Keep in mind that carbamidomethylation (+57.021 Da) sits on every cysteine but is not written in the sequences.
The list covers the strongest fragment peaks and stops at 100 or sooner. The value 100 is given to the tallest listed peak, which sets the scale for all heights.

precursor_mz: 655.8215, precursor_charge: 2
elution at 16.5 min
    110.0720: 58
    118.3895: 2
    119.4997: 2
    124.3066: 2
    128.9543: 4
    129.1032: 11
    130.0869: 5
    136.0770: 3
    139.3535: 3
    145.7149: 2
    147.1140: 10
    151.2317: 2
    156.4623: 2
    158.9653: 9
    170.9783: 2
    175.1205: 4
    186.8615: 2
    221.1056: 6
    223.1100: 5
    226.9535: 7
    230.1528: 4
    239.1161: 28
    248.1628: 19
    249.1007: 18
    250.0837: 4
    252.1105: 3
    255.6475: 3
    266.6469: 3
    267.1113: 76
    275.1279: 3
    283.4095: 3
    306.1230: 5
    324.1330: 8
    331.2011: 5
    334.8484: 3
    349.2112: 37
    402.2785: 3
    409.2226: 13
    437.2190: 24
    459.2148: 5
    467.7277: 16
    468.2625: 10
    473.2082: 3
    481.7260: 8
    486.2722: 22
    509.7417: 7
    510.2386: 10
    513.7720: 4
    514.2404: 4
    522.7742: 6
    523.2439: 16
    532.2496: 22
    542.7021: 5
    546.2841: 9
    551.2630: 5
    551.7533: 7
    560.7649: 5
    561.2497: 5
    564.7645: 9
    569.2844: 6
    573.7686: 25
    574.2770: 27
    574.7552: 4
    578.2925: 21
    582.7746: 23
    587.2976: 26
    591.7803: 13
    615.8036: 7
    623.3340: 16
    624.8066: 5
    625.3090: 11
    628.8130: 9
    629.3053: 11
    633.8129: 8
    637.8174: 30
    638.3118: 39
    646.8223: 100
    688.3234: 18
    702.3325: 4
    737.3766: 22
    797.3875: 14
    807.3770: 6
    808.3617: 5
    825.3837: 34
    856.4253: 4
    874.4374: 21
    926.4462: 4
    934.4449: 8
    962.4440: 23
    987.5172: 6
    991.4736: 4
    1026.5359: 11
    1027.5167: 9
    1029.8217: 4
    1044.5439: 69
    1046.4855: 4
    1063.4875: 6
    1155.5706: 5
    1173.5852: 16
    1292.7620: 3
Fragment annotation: y1 +K at 147.1140, y2 +T at 248.1628, y3 +T at 349.2112, y4 +H at 486.2722, y5 +H at 623.3340, y6 +N at 737.3766, y7 +H at 874.4374, y8 +L at 987.5172, y9 +G at 1044.5439, y9^2 at 522.7742, y10 +E at 1173.5852, y10^2 at 587.2976, b2 +HE at 267.1113, b3 +G at 324.1330, b4 +L at 437.2190, b5 +H at 574.2770, b6 +N at 688.3234, b7 +H at 825.3837, b8 +H at 962.4440, b8^2 at 481.7260, b9 +T at 1063.4875, b9^2 at 532.2496, b10^2 +T at 582.7746, y1-H2O at 129.1032, y1-NH3 at 130.0869, y2-H2O at 230.1528, y3-H2O at 331.2011, y4-H2O at 468.2625, y7-H2O at 856.4253, y9-H2O at 1026.5359, y9-NH3 at 1027.5167, y9-H2O^2 at 513.7720, y10-H2O at 1155.5706, y10-H2O^2 at 578.2925, b2-H2O at 249.1007, b3-H2O at 306.1230, b7-H2O at 807.3770, b7-NH3 at 808.3617, b8-NH3^2 at 473.2082, b9-H2O^2 at 523.2439, b10-H2O^2 at 573.7686, a2 at 239.1161, a4 at 409.2226, a5 at 546.2841, a7 at 797.3875, a8 at 934.4449, p-H2O^2 at 646.8223, int HN at 252.1105, int HH at 275.1279, imm(H) at 110.0720
Interpretation: HEGLHNHHTTK
Certainty: very high
PTMs: none
Chemical formula: C55H83N21O17
Precursor error: +0.7 ppm
Share of listed intensity explained: 75%
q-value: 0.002
Measured neutral mass: 1309.628 Da
Termini: one end was not made by the enzyme
Order taken from the database: none

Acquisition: Sample species: Homo sapiens. The sample: strain: HEK293T; material: cells. Protein digestion was performed with trypsin. Spectrometer: Orbitrap Fusion Lumos.